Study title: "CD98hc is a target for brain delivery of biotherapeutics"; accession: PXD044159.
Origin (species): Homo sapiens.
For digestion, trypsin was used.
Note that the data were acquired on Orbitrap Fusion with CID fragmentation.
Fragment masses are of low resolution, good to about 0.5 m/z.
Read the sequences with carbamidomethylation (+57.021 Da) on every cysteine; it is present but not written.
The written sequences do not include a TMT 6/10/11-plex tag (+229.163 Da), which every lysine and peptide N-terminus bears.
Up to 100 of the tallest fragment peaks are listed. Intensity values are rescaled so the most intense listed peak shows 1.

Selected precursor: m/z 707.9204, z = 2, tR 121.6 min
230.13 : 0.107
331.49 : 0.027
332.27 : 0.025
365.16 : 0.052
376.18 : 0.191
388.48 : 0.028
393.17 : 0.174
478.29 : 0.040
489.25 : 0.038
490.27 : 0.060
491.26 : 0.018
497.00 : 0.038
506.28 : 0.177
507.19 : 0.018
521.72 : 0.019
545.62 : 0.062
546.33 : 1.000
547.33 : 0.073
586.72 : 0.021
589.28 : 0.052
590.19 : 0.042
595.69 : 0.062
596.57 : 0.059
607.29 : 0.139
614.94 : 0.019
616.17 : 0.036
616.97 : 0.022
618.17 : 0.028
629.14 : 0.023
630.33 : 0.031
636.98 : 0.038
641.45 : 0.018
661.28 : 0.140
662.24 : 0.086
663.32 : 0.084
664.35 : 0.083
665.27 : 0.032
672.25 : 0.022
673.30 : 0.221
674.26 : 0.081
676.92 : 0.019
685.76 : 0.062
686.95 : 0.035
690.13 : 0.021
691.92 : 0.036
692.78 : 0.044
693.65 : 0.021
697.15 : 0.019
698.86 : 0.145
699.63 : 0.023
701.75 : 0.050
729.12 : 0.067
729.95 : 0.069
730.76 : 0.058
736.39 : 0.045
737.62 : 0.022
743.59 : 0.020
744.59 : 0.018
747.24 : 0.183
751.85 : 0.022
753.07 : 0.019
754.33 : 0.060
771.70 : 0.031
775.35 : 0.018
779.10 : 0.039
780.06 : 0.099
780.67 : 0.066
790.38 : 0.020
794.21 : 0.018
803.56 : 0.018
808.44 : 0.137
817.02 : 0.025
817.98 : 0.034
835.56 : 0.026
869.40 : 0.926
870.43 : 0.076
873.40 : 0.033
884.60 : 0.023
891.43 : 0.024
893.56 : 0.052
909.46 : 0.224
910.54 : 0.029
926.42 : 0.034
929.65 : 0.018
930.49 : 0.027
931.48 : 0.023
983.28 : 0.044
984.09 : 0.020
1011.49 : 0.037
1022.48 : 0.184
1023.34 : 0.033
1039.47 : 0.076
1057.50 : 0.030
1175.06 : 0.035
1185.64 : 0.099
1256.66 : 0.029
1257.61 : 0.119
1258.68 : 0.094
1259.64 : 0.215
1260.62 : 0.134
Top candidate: YLTFDGLK, near certain
Chemical formula: C62[13C]8H109N11[15N]2O17
Bonds covered: 7 of 7
Protein match: von Willebrand factor (VWF, P04275)
Location: 875-882
Neutral mass: 1413.826 Da
Specificity: one end was not made by the enzyme
Order not shown by the fragments: none
Marked peaks: 365.16 -> a1, 376.18 -> y1, 393.17 -> b1, 478.29 -> a2, 489.25 -> y2, 506.28 -> b2, 507.19 -> b2+i, 546.33 -> y3, 547.33 -> y3+i, 589.28 -> b3-H2O, 607.29 -> b3, 661.28 -> y4, 698.86 -> parent-H2O(2+), 736.39 -> b4-H2O, 754.33 -> b4, 790.38 -> y5-H2O, 808.44 -> y5, 869.40 -> b5, 870.43 -> b5+i, 891.43 -> y6-H2O, 909.46 -> y6, 910.54 -> y6+i, 926.42 -> b6, 1011.49 -> a7, 1022.48 -> y7, 1023.34 -> y7+i, 1039.47 -> b7